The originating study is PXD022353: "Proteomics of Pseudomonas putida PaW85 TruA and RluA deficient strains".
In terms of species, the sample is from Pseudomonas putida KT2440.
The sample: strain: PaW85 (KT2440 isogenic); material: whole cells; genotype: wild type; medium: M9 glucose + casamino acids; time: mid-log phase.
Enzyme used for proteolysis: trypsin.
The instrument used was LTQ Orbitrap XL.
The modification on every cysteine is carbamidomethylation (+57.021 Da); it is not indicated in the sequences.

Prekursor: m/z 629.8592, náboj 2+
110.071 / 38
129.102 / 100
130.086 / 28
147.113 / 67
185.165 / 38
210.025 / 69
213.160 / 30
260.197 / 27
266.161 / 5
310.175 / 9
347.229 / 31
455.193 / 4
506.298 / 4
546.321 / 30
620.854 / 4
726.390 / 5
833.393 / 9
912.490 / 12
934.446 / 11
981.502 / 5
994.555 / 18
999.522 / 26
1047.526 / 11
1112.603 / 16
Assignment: GRNEGVLSVSLK (strong)
Modifications: none
Error: -0.2 ppm
Explained intensity: 53%
Cleavages seen: 4 of 11
Precursor neutral mass: 1257.704 Da
Residues whose order the peaks leave open: G1-L7, S8-V9
Ion assignments:
- y1-18, 129.102
- y1, 147.113
- y3, 347.229
- y1-17, 130.086
- y2, 260.197
- b10, 999.522
- b11, 1112.603
- b9, 912.490
- b7, 726.390
- prec-18^2, 620.854